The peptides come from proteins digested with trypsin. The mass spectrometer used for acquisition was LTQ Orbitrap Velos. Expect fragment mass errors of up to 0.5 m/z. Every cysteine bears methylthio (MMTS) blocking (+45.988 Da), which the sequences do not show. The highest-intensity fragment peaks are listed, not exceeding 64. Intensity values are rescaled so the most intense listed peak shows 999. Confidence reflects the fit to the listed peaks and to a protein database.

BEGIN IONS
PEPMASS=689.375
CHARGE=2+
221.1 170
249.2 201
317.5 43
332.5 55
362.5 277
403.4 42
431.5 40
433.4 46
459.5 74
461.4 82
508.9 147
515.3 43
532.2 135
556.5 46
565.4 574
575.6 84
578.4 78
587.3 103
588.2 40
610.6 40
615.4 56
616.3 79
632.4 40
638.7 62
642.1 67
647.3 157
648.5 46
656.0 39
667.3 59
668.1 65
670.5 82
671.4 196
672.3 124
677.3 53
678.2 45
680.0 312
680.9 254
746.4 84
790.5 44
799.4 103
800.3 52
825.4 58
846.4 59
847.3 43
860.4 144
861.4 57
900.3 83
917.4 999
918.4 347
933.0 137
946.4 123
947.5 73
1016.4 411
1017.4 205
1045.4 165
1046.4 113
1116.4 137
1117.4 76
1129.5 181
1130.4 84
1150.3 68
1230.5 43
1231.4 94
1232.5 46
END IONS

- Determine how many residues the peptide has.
  A total of 13 residues.

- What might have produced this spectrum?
  TFLVGNVDEAGKK, near certain

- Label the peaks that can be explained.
  403.4  y(4)
532.2  y(5)
647.3  y(6)
746.4  y(7)
860.4  y(8)
917.4  y(9)
1016.4  y(10)
508.9  y(10)^2+
1129.5  y(11)
565.4  y(11)^2+
638.7  y(12)^2+
249.2  b(2)
461.4  b(4)
632.4  b(6)
846.4  b(8)
1231.4  b(12)
515.3  y(5)-NH3
900.3  y(9)-NH3
221.1  a(2)
680.0  precursor-H2O^2+
648.5  y(6) isotope
861.4  y(8) isotope
918.4  y(9) isotope
1017.4  y(10) isotope
1130.4  y(11) isotope
1232.5  b(12) isotope

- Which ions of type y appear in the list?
  y4, y5, y6, y7, y8, y9, y10, y11 and y12.